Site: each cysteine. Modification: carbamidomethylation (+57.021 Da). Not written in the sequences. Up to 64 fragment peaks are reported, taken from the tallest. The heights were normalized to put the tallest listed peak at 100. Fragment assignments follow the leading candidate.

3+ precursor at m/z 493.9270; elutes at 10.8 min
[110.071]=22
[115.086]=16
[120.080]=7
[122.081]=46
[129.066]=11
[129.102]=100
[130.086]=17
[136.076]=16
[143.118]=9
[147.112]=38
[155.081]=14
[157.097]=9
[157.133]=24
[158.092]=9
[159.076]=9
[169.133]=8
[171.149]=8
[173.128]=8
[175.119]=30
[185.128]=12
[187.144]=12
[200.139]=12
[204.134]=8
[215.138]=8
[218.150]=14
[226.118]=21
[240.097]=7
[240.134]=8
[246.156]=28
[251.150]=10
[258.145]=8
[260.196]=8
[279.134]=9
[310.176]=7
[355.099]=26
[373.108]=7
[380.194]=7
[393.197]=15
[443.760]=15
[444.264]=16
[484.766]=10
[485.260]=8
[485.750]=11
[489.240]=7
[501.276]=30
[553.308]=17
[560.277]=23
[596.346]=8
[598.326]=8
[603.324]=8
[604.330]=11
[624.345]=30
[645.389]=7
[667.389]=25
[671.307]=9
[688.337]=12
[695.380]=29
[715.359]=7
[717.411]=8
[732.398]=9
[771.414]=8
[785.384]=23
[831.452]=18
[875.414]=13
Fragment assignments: 175.119 is y1 | 624.345 is b6 | 695.380 is b7 | 246.156 is y2 | 667.389 is a7 | 560.277 is y5 | 785.384 is y7 | 553.308 is b5 | 393.197 is y7++ | 688.337 is y6 | 671.307 is y6-NH3 | 158.092 is y1-NH3 | 596.346 is a6 | 240.134 is internal AAP | 489.240 is y4
Best candidate: RPVAEAAPQAQDAR (prob. 99%)
PTMs: none | Matched intensity: 27% | Bond coverage: 8 of 13 | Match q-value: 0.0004 | Precursor neutral mass: 1478.759 Da | Order not fixed by the main ion series: R1-E5, Q11-D12

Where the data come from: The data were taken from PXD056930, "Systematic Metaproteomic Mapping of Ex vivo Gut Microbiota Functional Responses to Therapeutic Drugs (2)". The sample: organism: human gut metagenome; material: feces (ex vivo cultured gut microbiota). Enzyme used for proteolysis: trypsin. The instrument was Orbitrap Exploris 480, and the fragmentation method was HCD.